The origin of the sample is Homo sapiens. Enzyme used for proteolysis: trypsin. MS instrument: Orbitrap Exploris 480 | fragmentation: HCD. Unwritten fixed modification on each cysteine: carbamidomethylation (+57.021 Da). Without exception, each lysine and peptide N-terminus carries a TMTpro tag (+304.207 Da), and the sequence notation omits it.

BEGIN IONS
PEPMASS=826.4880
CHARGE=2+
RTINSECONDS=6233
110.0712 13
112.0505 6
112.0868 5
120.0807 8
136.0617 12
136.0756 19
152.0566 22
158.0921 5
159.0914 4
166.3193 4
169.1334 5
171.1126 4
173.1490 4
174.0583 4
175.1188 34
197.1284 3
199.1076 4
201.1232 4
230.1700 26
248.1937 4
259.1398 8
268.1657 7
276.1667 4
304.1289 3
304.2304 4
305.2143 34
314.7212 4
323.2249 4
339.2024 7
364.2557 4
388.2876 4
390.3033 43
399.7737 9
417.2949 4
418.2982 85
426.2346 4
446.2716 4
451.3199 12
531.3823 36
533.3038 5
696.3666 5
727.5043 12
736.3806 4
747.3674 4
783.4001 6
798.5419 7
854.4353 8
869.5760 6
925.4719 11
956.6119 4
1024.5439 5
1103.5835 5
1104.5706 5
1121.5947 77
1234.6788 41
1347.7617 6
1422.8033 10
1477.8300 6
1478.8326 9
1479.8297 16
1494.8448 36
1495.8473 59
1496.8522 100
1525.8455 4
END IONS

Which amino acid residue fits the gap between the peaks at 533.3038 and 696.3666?
The spacing of 163.0628 matches tyrosine (Y), whose residue mass is 163.0633.

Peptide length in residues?
Its length is 13 residues.

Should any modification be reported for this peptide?
Modifications to report: none.

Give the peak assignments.
y1 = 175.1188, y2 = 276.1667, y4 = 446.2716, y5 = 533.3038, y6 = 696.3666, y7 = 783.4001, y8 = 854.4353, y9 = 925.4719, y10 = 1024.5439, y11 = 1121.5947, y12 = 1234.6788, b1 = 418.2982, b2 = 531.3823, b4 = 727.5043, b5 = 798.5419, b6 = 869.5760, b7 = 956.6119, y1-NH3 = 158.0921, y2-NH3 = 259.1398, y11-H2O = 1103.5835, y11-NH3 = 1104.5706, a1 = 390.3033, int. PV-CO = 169.1334, int. VA = 171.1126, int. PV = 197.1284, int. VT = 201.1232, int. PVA = 268.1657, int. PVAA = 339.2024, int. PVAAS = 426.2346, imm. R-NH3 = 112.0868, imm. Y = 136.0756, whole tag = 305.2143

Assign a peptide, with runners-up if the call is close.
ILPVAASYSAVTR
Estimated probability: 99%